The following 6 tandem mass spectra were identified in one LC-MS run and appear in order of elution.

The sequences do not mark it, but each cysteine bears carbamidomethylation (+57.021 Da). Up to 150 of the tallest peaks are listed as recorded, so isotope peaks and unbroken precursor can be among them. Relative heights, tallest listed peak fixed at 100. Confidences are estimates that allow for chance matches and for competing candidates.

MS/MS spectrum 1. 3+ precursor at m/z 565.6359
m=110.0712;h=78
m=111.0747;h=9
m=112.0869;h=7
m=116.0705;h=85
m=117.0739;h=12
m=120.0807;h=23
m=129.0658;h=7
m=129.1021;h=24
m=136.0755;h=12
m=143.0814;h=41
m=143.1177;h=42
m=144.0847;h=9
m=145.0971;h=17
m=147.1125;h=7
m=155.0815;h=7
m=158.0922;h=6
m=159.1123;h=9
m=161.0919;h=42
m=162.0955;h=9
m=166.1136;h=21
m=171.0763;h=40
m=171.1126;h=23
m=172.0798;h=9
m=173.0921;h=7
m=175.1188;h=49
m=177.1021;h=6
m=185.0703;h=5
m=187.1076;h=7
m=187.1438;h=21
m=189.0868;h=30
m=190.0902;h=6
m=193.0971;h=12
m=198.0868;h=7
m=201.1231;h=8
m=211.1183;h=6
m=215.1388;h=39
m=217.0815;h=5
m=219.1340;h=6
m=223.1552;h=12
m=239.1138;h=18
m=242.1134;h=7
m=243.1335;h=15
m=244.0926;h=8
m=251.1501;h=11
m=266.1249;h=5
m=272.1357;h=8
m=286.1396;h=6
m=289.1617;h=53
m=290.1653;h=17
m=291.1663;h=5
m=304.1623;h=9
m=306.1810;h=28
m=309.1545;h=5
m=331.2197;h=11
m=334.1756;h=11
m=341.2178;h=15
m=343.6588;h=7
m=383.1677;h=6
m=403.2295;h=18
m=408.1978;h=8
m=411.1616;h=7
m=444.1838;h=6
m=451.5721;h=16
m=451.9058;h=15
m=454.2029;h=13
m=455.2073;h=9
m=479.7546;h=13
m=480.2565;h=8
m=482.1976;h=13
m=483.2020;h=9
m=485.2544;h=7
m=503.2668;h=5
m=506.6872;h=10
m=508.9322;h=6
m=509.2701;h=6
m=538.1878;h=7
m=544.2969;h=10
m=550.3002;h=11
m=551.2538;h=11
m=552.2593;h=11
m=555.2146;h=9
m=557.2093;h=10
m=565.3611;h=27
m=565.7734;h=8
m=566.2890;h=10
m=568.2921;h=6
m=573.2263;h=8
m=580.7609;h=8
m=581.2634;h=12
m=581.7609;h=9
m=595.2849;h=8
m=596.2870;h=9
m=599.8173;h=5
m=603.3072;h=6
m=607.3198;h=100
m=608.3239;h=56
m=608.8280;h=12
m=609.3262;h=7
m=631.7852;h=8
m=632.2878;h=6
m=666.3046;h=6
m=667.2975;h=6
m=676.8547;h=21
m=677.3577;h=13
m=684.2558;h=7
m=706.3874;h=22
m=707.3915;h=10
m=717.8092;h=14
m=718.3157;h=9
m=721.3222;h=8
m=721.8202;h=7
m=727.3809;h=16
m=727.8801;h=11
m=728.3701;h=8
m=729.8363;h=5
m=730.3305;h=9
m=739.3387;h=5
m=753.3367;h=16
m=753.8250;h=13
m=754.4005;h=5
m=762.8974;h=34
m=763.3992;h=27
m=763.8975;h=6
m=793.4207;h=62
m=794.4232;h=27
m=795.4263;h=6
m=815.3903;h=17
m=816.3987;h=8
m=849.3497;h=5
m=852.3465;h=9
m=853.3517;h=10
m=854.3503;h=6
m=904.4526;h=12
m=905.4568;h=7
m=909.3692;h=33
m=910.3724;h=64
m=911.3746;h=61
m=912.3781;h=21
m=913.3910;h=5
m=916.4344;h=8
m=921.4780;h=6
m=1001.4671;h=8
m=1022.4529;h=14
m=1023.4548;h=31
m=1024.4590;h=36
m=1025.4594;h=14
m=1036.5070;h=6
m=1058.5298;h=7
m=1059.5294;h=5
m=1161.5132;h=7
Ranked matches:
1. AVATHQITQLEGDRR: 90%
PTMs: none | Measured neutral mass: 1693.886 Da
Interpreted peaks: imm H = 110.0712; imm H 13C = 111.0747; imm R-NH3 = 112.0869; a2 = 143.1177; y1-NH3 = 158.0922; y2^2 = 166.1136; b2 = 171.1126; y1 = 175.1188; y4-H2O^2 = 243.1335; y2 = 331.2197; y4-H2O = 485.2544; y4 = 503.2668; y13^3 = 508.9322; y13^3 13C = 509.2701; y9^2 = 544.2969; y10-NH3^2 = 599.8173; y11^2 = 676.8547; y11^2 13C = 677.3577; y12^2 = 727.3809; y12^2 13C = 727.8801; y6-NH3 = 728.3701; y13^2 = 762.8974; y13^2 13C = 763.3992; y13^2 13C2 = 763.8975

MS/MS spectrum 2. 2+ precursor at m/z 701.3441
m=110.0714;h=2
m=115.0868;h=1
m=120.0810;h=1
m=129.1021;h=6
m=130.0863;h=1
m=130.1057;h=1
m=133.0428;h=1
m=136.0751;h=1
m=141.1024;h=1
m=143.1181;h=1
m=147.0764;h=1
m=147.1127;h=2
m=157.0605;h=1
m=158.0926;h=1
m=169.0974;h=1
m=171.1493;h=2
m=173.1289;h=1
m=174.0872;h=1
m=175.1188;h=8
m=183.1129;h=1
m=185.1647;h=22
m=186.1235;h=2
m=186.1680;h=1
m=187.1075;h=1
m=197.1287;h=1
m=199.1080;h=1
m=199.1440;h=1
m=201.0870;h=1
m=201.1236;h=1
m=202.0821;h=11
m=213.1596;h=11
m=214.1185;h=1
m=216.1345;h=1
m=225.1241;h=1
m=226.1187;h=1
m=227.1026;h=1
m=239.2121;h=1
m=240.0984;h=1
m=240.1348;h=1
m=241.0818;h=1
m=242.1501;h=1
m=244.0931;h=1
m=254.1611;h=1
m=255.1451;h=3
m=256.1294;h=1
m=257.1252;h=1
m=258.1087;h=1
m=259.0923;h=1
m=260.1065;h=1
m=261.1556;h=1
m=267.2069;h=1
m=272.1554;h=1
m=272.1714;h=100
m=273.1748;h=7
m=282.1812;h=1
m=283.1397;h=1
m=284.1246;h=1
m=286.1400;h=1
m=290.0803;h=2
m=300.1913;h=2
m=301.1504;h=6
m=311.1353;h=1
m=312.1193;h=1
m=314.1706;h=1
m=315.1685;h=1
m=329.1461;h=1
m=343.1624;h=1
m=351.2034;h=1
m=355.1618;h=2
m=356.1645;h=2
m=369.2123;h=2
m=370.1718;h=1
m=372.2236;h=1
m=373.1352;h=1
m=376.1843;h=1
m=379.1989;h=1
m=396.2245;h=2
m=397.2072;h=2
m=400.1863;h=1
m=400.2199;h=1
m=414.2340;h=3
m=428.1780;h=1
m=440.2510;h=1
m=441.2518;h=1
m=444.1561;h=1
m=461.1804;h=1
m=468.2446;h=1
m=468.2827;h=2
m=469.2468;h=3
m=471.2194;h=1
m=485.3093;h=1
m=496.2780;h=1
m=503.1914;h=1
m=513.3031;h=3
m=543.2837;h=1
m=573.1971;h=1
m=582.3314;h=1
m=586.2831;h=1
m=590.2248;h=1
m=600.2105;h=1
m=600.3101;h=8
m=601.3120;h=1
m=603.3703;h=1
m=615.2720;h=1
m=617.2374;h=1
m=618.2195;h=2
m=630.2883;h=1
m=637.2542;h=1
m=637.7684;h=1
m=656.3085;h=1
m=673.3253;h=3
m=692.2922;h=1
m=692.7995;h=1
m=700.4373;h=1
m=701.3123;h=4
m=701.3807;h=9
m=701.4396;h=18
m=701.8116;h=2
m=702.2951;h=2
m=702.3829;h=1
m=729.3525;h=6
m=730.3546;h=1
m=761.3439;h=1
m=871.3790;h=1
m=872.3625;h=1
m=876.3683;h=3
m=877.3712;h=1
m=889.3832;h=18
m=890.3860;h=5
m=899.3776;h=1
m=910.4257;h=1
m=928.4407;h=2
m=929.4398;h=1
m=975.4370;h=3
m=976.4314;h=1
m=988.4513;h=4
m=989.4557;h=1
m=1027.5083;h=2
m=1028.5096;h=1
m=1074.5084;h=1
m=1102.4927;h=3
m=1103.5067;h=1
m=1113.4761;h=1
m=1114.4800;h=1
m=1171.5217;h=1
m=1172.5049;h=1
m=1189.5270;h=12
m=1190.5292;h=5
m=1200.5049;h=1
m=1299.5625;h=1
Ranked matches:
1. LVSNVCEGGVDPR: 99%
PTMs: only the fixed ones | Measured neutral mass: 1400.674 Da
Interpreted peaks: imm C(cam) = 133.0428; y1-NH3 = 158.0926; int. VS-H2O = 169.0974; int. SN-CO = 174.0872; y1 = 175.1188; a2 = 185.1647; int. NV-CO = 186.1235; a2 13C = 186.1680; int. VS = 187.1075; int. SN = 202.0821; b2 = 213.1596; int. NV = 214.1185; int. EGG = 244.0931; y2-H2O = 254.1611; y2-NH3 = 255.1451; int. VC = 260.1065; y2 = 272.1714; y2 13C = 273.1748; b3-H2O = 282.1812; int. VSN-H2O = 283.1397; int. CE = 290.0803; b3 = 300.1913; int. VSN = 301.1504; int. GGVD = 329.1461; int. EGGV = 343.1624; y3-NH3 = 370.1718; b4-H2O = 396.2245; b4-NH3 = 397.2072; int. VSNV = 400.2199; b4 = 414.2340; int. SNVC = 461.1804; a5 = 485.3093; b5-NH3 = 496.2780; int. NVCE = 503.1914; b5 = 513.3031; y5 = 543.2837; y6 = 600.3101; y6 13C = 601.3120; b6-NH3 = 656.3085; y7 = 729.3525; y7 13C = 730.3546; y8-H2O = 871.3790; y8-NH3 = 872.3625; y8 = 889.3832; y8 13C = 890.3860; y9 = 988.4513; y9 13C = 989.4557; y10 = 1102.4927; y11-H2O = 1171.5217; y11-NH3 = 1172.5049; y11 = 1189.5270; y11 13C = 1190.5292

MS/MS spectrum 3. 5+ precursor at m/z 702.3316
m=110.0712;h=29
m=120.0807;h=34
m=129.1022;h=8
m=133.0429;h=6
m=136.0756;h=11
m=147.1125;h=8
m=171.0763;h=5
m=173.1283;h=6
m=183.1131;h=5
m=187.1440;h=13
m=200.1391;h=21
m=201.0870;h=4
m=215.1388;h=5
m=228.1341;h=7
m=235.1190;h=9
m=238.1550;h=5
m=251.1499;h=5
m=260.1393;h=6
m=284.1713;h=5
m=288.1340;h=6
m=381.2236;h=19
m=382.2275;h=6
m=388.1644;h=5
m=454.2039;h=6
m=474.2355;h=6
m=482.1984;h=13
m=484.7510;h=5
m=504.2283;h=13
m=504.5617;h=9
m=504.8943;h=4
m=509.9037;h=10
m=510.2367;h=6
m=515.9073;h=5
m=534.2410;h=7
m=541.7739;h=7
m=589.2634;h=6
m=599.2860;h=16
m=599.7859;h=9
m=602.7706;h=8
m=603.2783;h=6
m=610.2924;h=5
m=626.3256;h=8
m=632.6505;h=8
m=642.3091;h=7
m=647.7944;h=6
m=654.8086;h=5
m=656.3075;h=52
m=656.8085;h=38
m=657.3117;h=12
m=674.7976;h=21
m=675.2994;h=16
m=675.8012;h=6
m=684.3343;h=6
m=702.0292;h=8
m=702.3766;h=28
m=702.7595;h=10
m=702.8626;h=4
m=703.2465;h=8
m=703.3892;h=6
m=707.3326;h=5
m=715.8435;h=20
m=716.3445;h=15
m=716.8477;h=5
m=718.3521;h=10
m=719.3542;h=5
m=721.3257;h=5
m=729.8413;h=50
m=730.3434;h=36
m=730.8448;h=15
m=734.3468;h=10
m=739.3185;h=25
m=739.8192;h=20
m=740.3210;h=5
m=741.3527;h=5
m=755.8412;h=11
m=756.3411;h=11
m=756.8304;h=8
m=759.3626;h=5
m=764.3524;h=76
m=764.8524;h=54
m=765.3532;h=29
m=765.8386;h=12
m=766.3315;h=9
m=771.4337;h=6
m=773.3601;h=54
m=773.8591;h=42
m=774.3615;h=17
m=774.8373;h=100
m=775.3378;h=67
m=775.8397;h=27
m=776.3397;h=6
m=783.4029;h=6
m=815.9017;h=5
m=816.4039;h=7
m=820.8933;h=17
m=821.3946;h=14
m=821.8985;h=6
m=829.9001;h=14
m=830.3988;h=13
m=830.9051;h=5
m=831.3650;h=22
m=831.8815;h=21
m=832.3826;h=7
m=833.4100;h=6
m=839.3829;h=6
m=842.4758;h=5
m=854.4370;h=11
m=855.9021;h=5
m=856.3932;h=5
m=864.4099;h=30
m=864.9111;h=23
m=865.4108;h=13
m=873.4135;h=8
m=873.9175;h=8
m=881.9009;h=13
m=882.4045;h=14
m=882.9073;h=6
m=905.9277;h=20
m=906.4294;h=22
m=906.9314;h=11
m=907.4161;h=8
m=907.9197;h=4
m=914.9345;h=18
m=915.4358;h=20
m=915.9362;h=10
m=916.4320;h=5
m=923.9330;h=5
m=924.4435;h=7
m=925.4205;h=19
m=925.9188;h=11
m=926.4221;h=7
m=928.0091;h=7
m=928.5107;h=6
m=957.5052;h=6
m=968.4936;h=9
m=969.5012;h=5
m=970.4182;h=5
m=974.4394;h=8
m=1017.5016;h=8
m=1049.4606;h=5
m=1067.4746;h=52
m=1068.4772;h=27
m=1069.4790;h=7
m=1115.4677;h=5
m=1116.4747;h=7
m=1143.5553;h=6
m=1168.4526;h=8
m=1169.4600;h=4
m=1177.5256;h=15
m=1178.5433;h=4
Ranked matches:
1. FRTPSELHNDNFSLSTIAEGSHPNDDSSAPHK: 99%
PTMs: none | Measured neutral mass: 3506.622 Da
Interpreted peaks: imm H = 110.0712; imm F = 120.0807; y1-H2O = 129.1022; y1 = 147.1125; int. TI-CO = 187.1440; int. AE = 201.0870; int. TI = 215.1388; int. HP = 235.1190; int. LH = 251.1499; y2 = 284.1713; y3 = 381.2236; y3 13C = 382.2275; b8^2 = 484.7510; b13^3 = 515.9073; y10^2 = 534.2410; b9^2 = 541.7739; b10^2 = 599.2860; b10^2 13C = 599.7859; y11^2 = 602.7706; y6 = 626.3256; b11-NH3^2 = 647.7944; b11^2 = 656.3075; b11^2 13C = 656.8085; b11^2 13C2 = 657.3117; y13^2 = 674.7976; y13^2 13C = 675.2994; y13^2 13C2 = 675.8012; b6 = 718.3521; b6 13C = 719.3542; b12-NH3^2 = 721.3257; b12^2 = 729.8413; b12^2 13C = 730.3434; b12^2 13C2 = 730.8448; y14^2 = 739.3185; y14^2 13C = 739.8192; y14^2 13C2 = 740.3210; y7 = 741.3527; b13-H2O^2 = 764.3524; b13-H2O^2 13C = 764.8524; b13-H2O^2 13C2 = 765.3532; y15-H2O^2 = 765.8386; b13^2 = 773.3601; b13^2 13C = 773.8591; b13^2 13C2 = 774.3615; y15^2 = 774.8373; y15^2 13C = 775.3378; y15^2 13C2 = 775.8397; y15^2 13C3 = 776.3397; b14-H2O^2 = 820.8933; b14-H2O^2 13C = 821.3946; b14-H2O^2 13C2 = 821.8985; b14^2 = 829.9001; b14^2 13C = 830.3988; b14^2 13C2 = 830.9051; b15-H2O^2 = 864.4099; b15-H2O^2 13C = 864.9111; b15-H2O^2 13C2 = 865.4108; b15^2 = 873.4135; b15^2 13C = 873.9175; y17^2 = 881.9009; y17^2 13C = 882.4045; y17^2 13C2 = 882.9073; b16-H2O^2 = 914.9345; b16-H2O^2 13C = 915.4358; b16-H2O^2 13C2 = 915.9362; b16-H2O^2 13C3 = 916.4320; b16^2 = 923.9330; y18^2 = 925.4205; y18^2 13C = 925.9188; y18^2 13C2 = 926.4221; b8 = 968.4936; b8 13C = 969.5012; y9 = 970.4182; y10-H2O = 1049.4606; y10 = 1067.4746; y10 13C = 1068.4772; y10 13C2 = 1069.4790

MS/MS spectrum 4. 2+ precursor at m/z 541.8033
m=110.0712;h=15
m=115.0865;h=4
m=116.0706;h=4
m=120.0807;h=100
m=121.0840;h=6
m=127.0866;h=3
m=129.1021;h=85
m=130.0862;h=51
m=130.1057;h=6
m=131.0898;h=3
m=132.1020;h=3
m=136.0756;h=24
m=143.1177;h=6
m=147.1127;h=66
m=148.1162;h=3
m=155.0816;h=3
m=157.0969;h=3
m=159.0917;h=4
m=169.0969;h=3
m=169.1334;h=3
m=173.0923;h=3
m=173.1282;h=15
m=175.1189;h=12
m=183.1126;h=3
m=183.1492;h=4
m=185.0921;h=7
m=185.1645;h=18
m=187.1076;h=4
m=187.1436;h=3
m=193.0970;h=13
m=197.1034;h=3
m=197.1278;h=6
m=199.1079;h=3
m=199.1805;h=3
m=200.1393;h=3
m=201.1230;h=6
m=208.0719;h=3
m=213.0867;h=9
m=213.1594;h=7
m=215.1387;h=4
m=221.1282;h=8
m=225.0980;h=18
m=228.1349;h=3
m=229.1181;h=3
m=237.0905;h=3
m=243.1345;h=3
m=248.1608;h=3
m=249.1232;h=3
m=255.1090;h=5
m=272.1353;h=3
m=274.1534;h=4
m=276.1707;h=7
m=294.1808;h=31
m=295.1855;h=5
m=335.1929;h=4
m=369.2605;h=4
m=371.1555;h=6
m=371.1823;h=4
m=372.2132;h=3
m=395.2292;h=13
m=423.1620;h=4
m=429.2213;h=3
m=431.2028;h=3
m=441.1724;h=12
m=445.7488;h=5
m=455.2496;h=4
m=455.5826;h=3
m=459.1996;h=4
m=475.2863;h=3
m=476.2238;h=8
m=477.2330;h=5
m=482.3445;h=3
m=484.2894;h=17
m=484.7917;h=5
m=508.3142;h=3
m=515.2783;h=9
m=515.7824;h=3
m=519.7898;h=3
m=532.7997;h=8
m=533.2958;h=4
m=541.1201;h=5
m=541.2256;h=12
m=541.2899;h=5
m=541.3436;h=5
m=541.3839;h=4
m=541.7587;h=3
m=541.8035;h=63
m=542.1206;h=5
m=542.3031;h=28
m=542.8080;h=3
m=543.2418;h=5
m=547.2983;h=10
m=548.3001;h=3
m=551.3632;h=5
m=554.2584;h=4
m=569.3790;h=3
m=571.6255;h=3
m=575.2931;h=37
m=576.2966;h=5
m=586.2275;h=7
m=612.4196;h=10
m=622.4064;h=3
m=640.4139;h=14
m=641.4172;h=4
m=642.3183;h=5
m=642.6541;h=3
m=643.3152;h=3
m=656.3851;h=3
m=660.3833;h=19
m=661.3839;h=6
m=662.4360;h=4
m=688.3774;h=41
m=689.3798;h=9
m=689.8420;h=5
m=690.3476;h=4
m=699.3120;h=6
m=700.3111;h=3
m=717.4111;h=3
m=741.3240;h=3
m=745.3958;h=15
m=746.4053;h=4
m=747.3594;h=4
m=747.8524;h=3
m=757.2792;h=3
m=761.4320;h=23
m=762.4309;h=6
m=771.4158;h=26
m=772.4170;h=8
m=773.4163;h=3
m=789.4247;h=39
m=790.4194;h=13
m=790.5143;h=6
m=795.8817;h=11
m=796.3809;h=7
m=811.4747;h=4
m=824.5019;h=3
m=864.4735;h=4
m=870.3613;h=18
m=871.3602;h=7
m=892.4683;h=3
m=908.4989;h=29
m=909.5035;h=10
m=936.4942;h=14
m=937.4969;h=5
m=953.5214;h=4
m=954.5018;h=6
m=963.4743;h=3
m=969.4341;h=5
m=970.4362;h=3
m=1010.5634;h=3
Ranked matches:
1. DRGFVLTFK: 99%
PTMs: none | Measured neutral mass: 1081.592 Da
Interpreted peaks: imm F = 120.0807; imm F 13C = 121.0840; y1-H2O = 129.1021; y1-NH3 = 130.0862; y1-H2O 13C = 130.1057; y1-NH3 13C = 131.0898; y1 = 147.1127; y1 13C = 148.1162; int. VL-CO = 185.1645; int. LT-CO = 187.1436; int. LT-H2O = 197.1278; int. VL = 213.1594; int. LT = 215.1387; int. TF-CO = 221.1282; int. TF = 249.1232; b2-NH3 = 255.1090; b2 = 272.1353; y2-H2O = 276.1707; y2 = 294.1808; y2 13C = 295.1855; y3 = 395.2292; b4-NH3 = 459.1996; y8-H2O^2 = 475.2863; b4 = 476.2238; y8^2 = 484.2894; y8^2 13C = 484.7917; y4 = 508.3142; parent-H2O^2 = 532.7997; parent^2 = 541.8035; parent^2 13C = 542.3031; parent^2 13C2 = 542.8080; a5 = 547.2983; a5 13C = 548.3001; b5 = 575.2931; b5 13C = 576.2966; a6 = 660.3833; a6 13C = 661.3839; b6 = 688.3774; b6 13C = 689.3798; a7 = 761.4320; a7 13C = 762.4309; b7-H2O = 771.4158; b7-H2O 13C = 772.4170; b7-H2O 13C2 = 773.4163; b7 = 789.4247; y7 = 811.4747; a8 = 908.4989; a8 13C = 909.5035; b8 = 936.4942; b8 13C = 937.4969

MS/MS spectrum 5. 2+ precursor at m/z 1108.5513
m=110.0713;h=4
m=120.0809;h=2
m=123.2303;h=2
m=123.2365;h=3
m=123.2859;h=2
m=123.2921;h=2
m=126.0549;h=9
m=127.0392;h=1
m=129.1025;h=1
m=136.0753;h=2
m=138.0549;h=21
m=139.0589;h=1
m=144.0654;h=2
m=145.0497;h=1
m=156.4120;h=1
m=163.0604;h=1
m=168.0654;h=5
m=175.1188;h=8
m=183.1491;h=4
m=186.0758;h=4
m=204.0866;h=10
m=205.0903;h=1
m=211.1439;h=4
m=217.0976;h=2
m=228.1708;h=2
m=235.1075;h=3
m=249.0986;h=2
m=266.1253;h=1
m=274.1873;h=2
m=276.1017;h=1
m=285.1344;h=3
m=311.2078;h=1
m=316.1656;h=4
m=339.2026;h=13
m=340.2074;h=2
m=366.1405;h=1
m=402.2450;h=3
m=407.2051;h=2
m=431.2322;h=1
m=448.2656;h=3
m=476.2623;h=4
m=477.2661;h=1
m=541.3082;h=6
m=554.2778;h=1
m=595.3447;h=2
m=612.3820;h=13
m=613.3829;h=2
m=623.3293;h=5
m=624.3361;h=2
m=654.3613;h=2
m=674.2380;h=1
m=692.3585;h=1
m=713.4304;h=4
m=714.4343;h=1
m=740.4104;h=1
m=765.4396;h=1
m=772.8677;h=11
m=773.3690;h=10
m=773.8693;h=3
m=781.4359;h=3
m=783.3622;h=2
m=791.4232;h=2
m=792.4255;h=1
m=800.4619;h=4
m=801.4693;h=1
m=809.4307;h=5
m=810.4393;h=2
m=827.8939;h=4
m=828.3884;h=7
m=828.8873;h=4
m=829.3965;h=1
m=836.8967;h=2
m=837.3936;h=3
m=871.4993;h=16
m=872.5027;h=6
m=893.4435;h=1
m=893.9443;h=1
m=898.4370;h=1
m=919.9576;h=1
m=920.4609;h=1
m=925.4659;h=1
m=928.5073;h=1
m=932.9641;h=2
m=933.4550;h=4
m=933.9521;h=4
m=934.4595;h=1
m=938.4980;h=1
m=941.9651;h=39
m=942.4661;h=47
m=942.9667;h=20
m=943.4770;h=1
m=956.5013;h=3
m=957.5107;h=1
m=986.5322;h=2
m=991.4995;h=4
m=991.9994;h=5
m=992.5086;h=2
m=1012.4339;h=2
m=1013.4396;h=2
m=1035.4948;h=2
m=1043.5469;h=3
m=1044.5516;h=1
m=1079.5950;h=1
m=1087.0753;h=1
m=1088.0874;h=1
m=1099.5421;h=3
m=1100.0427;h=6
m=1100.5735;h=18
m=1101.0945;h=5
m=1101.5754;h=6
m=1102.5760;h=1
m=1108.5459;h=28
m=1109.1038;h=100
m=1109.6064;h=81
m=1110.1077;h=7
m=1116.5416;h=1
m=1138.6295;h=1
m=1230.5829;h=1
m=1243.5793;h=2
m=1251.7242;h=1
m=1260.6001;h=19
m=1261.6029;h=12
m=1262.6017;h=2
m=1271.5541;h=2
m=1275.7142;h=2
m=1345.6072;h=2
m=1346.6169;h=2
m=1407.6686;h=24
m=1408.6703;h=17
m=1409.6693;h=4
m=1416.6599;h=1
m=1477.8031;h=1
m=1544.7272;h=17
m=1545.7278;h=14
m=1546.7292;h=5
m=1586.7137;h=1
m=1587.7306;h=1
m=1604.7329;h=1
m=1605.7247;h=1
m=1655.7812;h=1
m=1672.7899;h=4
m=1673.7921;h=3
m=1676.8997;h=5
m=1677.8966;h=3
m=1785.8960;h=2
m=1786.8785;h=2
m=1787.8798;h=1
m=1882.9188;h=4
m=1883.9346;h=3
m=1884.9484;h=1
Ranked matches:
1. FSVPLQHFCGGDASTPIQVR: 99%
PTMs: only the fixed ones | Measured neutral mass: 2215.088 Da
Interpreted peaks: imm H = 110.0713; imm F = 120.0809; y1 = 175.1188; int. PL-CO = 183.1491; int. PL = 211.1439; b2-H2O = 217.0976; b2 = 235.1075; int. QH = 266.1253; y2 = 274.1873; int. HF = 285.1344; b3-H2O = 316.1656; int. PLQ = 339.2026; int. PLQ 13C = 340.2074; y3 = 402.2450; b4 = 431.2322; int. PLQH = 476.2623; int. PLQH 13C = 477.2661; y5 = 612.3820; y5 13C = 613.3829; int. PLQHF = 623.3293; int. PLQHF 13C = 624.3361; b6-H2O = 654.3613; y6 = 713.4304; y6 13C = 714.4343; y14^2 = 772.8677; y14^2 13C = 773.3690; y14^2 13C2 = 773.8693; a7 = 781.4359; int. PLQHFC = 783.3622; b7-H2O = 791.4232; b7-H2O 13C = 792.4255; y7 = 800.4619; y7 13C = 801.4693; b7 = 809.4307; b7 13C = 810.4393; y15-H2O^2 = 827.8939; y15-NH3^2 = 828.3884; y15-NH3^2 13C = 828.8873; y15-NH3^2 13C2 = 829.3965; y15^2 = 836.8967; y15^2 13C = 837.3936; y8 = 871.4993; y8 13C = 872.5027; y16^2 = 893.4435; y16^2 13C = 893.9443; a8 = 928.5073; y17-H2O^2 = 932.9641; y17-NH3^2 = 933.4550; y17-NH3^2 13C = 933.9521; y17-NH3^2 13C2 = 934.4595; y17^2 = 941.9651; y17^2 13C = 942.4661; y17^2 13C2 = 942.9667; b8 = 956.5013; b8 13C = 957.5107; y9 = 986.5322; y18^2 = 991.4995; y18^2 13C = 991.9994; y18^2 13C2 = 992.5086; y10 = 1043.5469; y10 13C = 1044.5516; parent-H2O^2 = 1099.5421; parent-NH3^2 = 1100.0427; y11 = 1100.5735; y11 13C = 1101.5754; y11 13C2 = 1102.5760; parent^2 = 1108.5459; b11 = 1230.5829; y12-NH3 = 1243.5793; y12 = 1260.6001; y12 13C = 1261.6029; y12 13C2 = 1262.6017; b12 = 1345.6072; b12 13C = 1346.6169; y13 = 1407.6686; y13 13C = 1408.6703; y13 13C2 = 1409.6693; y14 = 1544.7272; y14 13C = 1545.7278; y14 13C2 = 1546.7292; b15-H2O = 1586.7137; b15-H2O 13C = 1587.7306; y15 = 1672.7899; y15 13C = 1673.7921; y17 = 1882.9188; y17 13C = 1883.9346; y17 13C2 = 1884.9484

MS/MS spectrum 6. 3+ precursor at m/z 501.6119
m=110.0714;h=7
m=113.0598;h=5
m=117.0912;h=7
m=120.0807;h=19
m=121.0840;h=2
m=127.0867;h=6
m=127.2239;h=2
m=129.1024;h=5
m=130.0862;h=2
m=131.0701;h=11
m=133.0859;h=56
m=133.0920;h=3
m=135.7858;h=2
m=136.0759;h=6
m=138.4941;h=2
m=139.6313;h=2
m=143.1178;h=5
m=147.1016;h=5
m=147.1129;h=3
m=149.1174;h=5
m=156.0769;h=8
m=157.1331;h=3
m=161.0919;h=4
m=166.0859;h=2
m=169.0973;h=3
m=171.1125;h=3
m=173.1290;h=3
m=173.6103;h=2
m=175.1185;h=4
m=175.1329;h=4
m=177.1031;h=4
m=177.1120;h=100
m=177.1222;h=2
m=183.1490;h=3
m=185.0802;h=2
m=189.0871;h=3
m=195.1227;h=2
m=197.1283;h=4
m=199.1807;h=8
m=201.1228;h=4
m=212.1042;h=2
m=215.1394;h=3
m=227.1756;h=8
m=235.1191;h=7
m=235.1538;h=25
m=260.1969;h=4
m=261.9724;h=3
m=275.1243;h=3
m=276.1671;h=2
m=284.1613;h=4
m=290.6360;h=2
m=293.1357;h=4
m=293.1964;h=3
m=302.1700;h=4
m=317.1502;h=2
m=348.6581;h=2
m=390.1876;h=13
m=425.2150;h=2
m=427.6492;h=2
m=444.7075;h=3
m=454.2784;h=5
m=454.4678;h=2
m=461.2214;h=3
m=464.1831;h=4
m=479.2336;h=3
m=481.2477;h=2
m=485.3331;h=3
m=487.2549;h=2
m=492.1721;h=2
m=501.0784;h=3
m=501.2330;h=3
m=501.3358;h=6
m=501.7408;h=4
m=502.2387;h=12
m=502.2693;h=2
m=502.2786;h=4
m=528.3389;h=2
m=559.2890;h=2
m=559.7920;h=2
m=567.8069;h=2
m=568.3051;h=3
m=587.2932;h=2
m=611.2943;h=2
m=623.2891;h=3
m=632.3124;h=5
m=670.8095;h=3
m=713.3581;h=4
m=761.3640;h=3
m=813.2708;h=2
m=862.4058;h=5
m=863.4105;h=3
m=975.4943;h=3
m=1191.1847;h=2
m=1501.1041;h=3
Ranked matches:
1. TSLLILTELEPHH: 90%
PTMs: none | Measured neutral mass: 1501.814 Da
Interpreted peaks: imm H = 110.0714; y1 = 156.0769; a2 = 161.0919; b2 = 189.0871; y2-H2O = 275.1243; b3-H2O = 284.1613; y2 = 293.1357; b3 = 302.1700; y3 = 390.1876; b5 = 528.3389; y5 = 632.3124; y6 = 761.3640; y7 = 862.4058; y7 13C = 863.4105; y8 = 975.4943

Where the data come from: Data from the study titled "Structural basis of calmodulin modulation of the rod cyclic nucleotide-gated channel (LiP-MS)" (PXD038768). Sample source (organism): Bos taurus. Recorded for this sample: material: rod outer segment membranes. Proteolytic enzyme: trypsin. Spectra from Orbitrap Exploris 480, fragmentation method HCD.